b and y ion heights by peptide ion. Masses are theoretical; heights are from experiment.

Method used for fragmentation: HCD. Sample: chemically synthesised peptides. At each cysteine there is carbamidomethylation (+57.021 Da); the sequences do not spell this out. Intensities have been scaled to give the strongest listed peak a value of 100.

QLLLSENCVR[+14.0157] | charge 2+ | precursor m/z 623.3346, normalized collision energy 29
pic 189.135 intensité 6.00 y1+; pic 242.150 intensité 28.00 b2+; pic 288.203 intensité 1.00 y2+; pic 355.234 intensité 28.00 b3+; pic 389.679 intensité 1.00 y6++
pic 446.221 intensité 7.00 y7++; pic 448.234 intensité 5.00 y3+; pic 468.318 intensité 3.00 b4+; pic 502.763 intensité 1.00 y8++; pic 562.277 intensité 17.00 y4+
pic 691.319 intensité 23.00 y5+; pic 778.351 intensité 100.00 y6+; pic 891.435 intensité 62.99 y7+; pic 1004.519 intensité 62.99 y8+; pic 1117.603 intensité 4.00 y9+

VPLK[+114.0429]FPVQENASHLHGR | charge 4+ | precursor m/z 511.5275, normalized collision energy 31
pic 175.119 intensité 16.00 y1+; pic 197.128 intensité 46.00 b2+; pic 232.140 intensité 25.00 y2+; pic 310.175 intensité 8.00 y5++; pic 353.691 intensité 9.00 y6++
pic 369.199 intensité 45.00 y3+; pic 398.739 intensité 25.00 b6++; pic 446.231 intensité 40.99 y8++; pic 448.897 intensité 12.00 y12+++; pic 482.283 intensité 23.00 y4+
pic 510.752 intensité 54.00 y9++; pic 574.781 intensité 100.00 y10++; pic 578.633 intensité 9.00 y14+++; pic 616.327 intensité 18.99 y15+++; pic 619.342 intensité 20.00 y5+
pic 624.316 intensité 33.01 y11++; pic 648.678 intensité 38.99 y16+++; pic 672.842 intensité 50.00 y12++; pic 699.419 intensité 35.01 b5+; pic 706.374 intensité 22.00 y6+
pic 746.376 intensité 39.99 y13++; pic 777.411 intensité 12.00 y7+; pic 796.472 intensité 12.00 b6+; pic 891.454 intensité 20.00 y8+; pic 1020.497 intensité 10.00 y9+

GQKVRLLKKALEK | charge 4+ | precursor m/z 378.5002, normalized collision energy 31
pic 147.113 intensité 62.01 y1+; pic 186.087 intensité 36.01 b2+; pic 230.642 intensité 4.00 y4++; pic 276.155 intensité 41.99 y2+; pic 285.180 intensité 10.00 b5++
pic 294.689 intensité 23.00 y5++; pic 341.722 intensité 4.00 b6++; pic 351.241 intensité 20.00 b9+++; pic 358.737 intensité 12.00 y6++; pic 366.917 intensité 9.00 y9+++
pic 374.921 intensité 9.00 b10+++; pic 389.239 intensité 49.00 y3+; pic 399.940 intensité 32.01 y10+++; pic 412.615 intensité 6.00 b11+++; pic 442.638 intensité 81.98 y11+++
pic 455.629 intensité 15.00 b12+++; pic 460.277 intensité 100.00 y4+; pic 462.311 intensité 16.00 b8++; pic 526.359 intensité 18.99 b9++; pic 588.372 intensité 29.00 y5+
pic 599.406 intensité 35.01 y10++; pic 716.466 intensité 6.00 y6+; pic 795.520 intensité 11.00 b7+; pic 923.615 intensité 7.00 b8+

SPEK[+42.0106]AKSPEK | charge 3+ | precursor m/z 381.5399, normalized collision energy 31
pic 147.113 intensité 100.00 y1+; pic 185.092 intensité 36.07 b2+; pic 314.135 intensité 9.84 b3+; pic 342.190 intensité 11.48 b6++; pic 373.208 intensité 63.93 y3+
pic 415.243 intensité 50.84 y7++; pic 460.240 intensité 60.69 y4+; pic 479.764 intensité 47.56 y8++; pic 528.290 intensité 59.05 y9++; pic 588.335 intensité 14.76 y5+
pic 659.372 intensité 31.14 y6+; pic 683.372 intensité 36.07 b6+

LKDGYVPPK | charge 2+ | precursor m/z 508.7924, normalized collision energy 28
pic 147.113 intensité 14.00 y1+; pic 242.186 intensité 18.99 b2+; pic 244.166 intensité 24.00 y2+; pic 341.218 intensité 99.02 y3+; pic 357.213 intensité 6.00 b3+
pic 387.213 intensité 4.00 b7++; pic 440.287 intensité 4.00 y4+; pic 452.250 intensité 36.01 y8++; pic 577.298 intensité 2.00 b5+; pic 603.350 intensité 1.00 y5+
pic 660.372 intensité 16.00 y6+; pic 676.366 intensité 24.00 b6+; pic 773.419 intensité 6.00 b7+; pic 775.398 intensité 100.00 y7+; pic 903.493 intensité 10.00 y8+

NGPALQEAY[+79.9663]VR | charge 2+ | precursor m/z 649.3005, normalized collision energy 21
pic 175.119 intensité 14.00 y1+; pic 269.124 intensité 6.00 b3+; pic 274.187 intensité 6.00 y2+; pic 340.162 intensité 9.00 b4+; pic 423.181 intensité 2.00 y6++
pic 453.246 intensité 17.00 b5+; pic 479.723 intensité 2.00 y7++; pic 517.217 intensité 9.00 y3+; pic 563.768 intensité 100.00 y9++; pic 581.304 intensité 7.00 b6+
pic 588.254 intensité 13.00 y4+; pic 592.279 intensité 37.01 y10++; pic 717.297 intensité 25.00 y5+; pic 845.355 intensité 24.00 y6+; pic 958.439 intensité 23.00 y7+
pic 1024.414 intensité 2.00 b9+; pic 1029.476 intensité 6.00 y8+; pic 1126.529 intensité 4.00 y9+

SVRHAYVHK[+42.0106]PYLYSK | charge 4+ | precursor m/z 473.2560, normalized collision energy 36
pic 147.113 intensité 32.01 y1+; pic 199.108 intensité 4.00 y3++; pic 234.145 intensité 54.98 y2+; pic 240.638 intensité 4.00 b4++; pic 276.156 intensité 4.00 b5++
pic 343.209 intensité 14.00 b3+; pic 357.688 intensité 14.00 b6++; pic 374.205 intensité 40.99 b9+++; pic 385.708 intensité 14.00 y6++; pic 397.208 intensité 48.00 y3+
pic 475.751 intensité 33.01 b8++; pic 480.268 intensité 17.00 b4+; pic 510.292 intensité 31.01 y4+; pic 539.290 intensité 3.00 y8++; pic 551.305 intensité 14.00 b5+
pic 560.804 intensité 52.98 b9++; pic 609.331 intensité 5.00 b10++; pic 673.356 intensité 20.00 y5+; pic 690.862 intensité 14.00 b11++; pic 714.368 intensité 36.01 b6+
pic 770.408 intensité 38.99 y6+; pic 813.437 intensité 100.00 b7+; pic 940.514 intensité 8.00 y7+; pic 950.495 intensité 17.00 b8+; pic 1120.601 intensité 4.00 b9+

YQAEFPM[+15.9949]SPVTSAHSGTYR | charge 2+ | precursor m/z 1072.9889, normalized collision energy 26
pic 175.119 intensité 8.00 y1+; pic 292.129 intensité 29.00 b2+; pic 338.182 intensité 3.00 y2+; pic 363.166 intensité 14.00 b3+; pic 492.209 intensité 31.01 b4+
pic 496.251 intensité 12.00 y4+; pic 583.283 intensité 20.00 y5+; pic 639.277 intensité 47.00 b5+; pic 720.342 intensité 18.99 y6+; pic 753.854 intensité 100.00 y14++
pic 791.379 intensité 13.00 y7+; pic 827.388 intensité 77.00 y15++; pic 878.411 intensité 11.00 y8+; pic 883.365 intensité 7.00 b7+; pic 891.909 intensité 24.00 y16++
pic 927.428 intensité 62.99 y17++; pic 970.398 intensité 12.00 b8+; pic 979.459 intensité 20.00 y9+; pic 991.457 intensité 4.00 y18++; pic 1175.580 intensité 39.99 y11+
pic 1262.612 intensité 12.00 y12+; pic 1267.566 intensité 3.00 b11+; pic 1409.648 intensité 3.00 y13+; pic 1506.701 intensité 89.01 y14+; pic 1706.748 intensité 3.00 b16+

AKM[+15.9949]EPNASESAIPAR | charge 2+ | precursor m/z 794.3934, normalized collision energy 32
pic 175.119 intensité 6.00 y1+; pic 200.139 intensité 17.00 b2+; pic 343.209 intensité 42.99 y3+; pic 347.175 intensité 8.00 b3+; pic 456.293 intensité 5.00 y4+
pic 476.217 intensité 13.00 b4+; pic 527.330 intensité 4.00 y5+; pic 556.788 intensité 15.00 y11++; pic 614.362 intensité 9.00 y6+; pic 694.827 intensité 3.00 y13++
pic 743.405 intensité 7.00 y7+; pic 758.350 intensité 1.00 b7+; pic 758.875 intensité 7.00 y14++; pic 830.437 intensité 16.00 y8+; pic 901.474 intensité 10.00 y9+
pic 974.425 intensité 1.00 b9+; pic 1015.517 intensité 8.00 y10+; pic 1112.569 intensité 100.00 y11+; pic 1241.612 intensité 24.00 y12+; pic 1245.578 intensité 9.00 b12+
pic 1388.647 intensité 10.00 y13+